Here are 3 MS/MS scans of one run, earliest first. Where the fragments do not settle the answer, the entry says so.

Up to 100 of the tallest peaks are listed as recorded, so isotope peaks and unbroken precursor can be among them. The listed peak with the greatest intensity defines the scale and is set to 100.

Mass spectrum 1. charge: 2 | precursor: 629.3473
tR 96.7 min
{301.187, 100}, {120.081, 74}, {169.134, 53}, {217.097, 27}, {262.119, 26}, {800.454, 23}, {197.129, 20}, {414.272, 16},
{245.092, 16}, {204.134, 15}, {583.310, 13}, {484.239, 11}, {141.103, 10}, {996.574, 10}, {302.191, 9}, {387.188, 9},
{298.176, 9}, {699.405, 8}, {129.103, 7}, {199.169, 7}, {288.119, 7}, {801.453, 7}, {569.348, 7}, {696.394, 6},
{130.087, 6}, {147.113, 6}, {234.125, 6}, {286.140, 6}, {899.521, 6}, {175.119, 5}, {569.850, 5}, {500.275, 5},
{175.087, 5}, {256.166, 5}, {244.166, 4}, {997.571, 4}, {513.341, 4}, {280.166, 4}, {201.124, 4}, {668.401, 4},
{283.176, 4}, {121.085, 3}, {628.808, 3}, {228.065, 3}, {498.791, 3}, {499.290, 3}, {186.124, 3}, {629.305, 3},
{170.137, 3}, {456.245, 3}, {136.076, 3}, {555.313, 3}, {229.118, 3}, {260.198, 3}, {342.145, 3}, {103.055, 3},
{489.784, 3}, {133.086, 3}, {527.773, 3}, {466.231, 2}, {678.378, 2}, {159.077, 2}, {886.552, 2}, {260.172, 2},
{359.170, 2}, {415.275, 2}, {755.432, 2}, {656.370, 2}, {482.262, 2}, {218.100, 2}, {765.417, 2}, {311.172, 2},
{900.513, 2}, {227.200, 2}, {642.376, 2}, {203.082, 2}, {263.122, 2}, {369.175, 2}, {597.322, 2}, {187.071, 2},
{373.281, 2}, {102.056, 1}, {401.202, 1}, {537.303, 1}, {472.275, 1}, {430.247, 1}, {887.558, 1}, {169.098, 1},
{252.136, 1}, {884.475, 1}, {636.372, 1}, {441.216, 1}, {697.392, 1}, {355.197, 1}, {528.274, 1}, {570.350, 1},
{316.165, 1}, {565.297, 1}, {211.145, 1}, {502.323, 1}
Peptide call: unassigned

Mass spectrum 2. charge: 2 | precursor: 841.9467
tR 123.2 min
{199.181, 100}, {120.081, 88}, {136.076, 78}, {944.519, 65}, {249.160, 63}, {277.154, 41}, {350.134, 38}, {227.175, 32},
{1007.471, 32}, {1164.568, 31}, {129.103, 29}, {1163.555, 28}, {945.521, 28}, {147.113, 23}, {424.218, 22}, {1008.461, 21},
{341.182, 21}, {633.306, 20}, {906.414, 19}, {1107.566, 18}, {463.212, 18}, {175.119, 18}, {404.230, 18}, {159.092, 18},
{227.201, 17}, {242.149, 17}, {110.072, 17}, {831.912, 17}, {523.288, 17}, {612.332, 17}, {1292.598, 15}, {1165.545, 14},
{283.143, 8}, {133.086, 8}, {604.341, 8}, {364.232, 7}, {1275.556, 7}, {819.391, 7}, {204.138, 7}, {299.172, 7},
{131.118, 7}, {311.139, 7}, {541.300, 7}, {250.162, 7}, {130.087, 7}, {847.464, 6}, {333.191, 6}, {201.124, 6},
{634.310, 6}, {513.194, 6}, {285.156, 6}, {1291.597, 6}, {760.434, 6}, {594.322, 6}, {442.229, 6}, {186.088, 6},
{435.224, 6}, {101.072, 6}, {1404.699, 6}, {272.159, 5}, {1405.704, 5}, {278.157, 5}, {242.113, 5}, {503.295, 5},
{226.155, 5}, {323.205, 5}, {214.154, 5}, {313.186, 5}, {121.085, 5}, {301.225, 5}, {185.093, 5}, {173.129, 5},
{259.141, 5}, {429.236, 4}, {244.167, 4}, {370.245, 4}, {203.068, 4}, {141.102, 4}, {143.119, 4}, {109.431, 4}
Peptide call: LISDFYPSGVTVAWK (confidence 0.99)
Explained intensity: 50%
Bond coverage: 11 of 14
Stretches of unproven order: S3-D4, G9-V10
Peak labels: 120.08: imm. F | 121.09: imm. F isotope | 129.10: y1-H2O | 130.09: y1-NH3 | 136.08: imm. Y | 147.11: y1 | 159.09: imm. W | 199.18: a2 | 227.18: b2 | 242.11: internal PSG | 272.16: internal TVA | 333.19: y2 | 341.18: internal PSGV | 350.13: internal SDF | 404.23: y3 | 429.24: b4 | 442.23: internal PSGVT | 503.30: y4 | 513.19: internal SDFY | 541.30: internal PSGVTV | 604.34: y5 | 760.43: y7 | 847.46: y8 | 944.52: y9 | 945.52: y9 isotope | 1107.57: y10

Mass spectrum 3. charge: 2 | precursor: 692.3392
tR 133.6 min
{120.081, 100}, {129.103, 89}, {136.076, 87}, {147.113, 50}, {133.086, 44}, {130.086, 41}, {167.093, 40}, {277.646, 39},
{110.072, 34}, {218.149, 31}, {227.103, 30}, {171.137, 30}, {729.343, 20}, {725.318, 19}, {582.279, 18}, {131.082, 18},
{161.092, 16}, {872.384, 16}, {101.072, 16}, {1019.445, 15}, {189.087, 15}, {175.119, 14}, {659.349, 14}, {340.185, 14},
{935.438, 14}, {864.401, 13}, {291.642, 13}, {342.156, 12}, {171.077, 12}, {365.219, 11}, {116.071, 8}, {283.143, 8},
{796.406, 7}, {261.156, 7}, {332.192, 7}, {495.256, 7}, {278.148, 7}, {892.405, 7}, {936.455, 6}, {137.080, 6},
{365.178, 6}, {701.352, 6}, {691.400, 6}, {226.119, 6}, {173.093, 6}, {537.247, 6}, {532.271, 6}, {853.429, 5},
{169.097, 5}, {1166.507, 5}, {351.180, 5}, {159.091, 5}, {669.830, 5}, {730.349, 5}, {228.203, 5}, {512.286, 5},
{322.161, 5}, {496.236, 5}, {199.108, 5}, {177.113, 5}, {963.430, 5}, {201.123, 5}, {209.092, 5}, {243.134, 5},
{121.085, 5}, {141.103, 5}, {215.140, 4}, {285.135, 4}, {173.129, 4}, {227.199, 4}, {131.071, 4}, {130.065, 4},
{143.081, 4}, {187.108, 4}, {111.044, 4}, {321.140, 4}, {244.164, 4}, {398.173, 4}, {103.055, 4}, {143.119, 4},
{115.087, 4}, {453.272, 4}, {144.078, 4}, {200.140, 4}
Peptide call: TSDQVH(+57.02)FFFAK (confidence 0.60); or TSD(+57.02)QVHFFFAK (confidence 0.10)
These differ only in where the modification sits.
Peak labels (top candidate): 101.07: imm. Q | 110.07: imm. H | 120.08: imm. F | 121.09: imm. F isotope | 129.10: y1-H2O | 130.09: y1-NH3 | 147.11: y1 | 161.09: a2 | 171.08: b2-H2O | 189.09: b2 | 200.14: y2-H2O | 201.12: y2-NH3 | 218.15: y2 | 365.22: y3 | 495.26: y4-NH3 | 512.29: y4 | 532.27: y8-NH3^2+ | 659.35: y5 | 725.32: b6 | 853.43: y6 | 872.38: b7 | 1019.45: b8 | 1166.51: b9

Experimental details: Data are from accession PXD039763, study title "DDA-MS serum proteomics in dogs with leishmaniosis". The origin of the sample is Canis lupus familiaris. The sample: material: serum; extract: SCX elution 100 mM NH4HCO3. For digestion, trypsin was used. Instrument for these spectra: Q Exactive.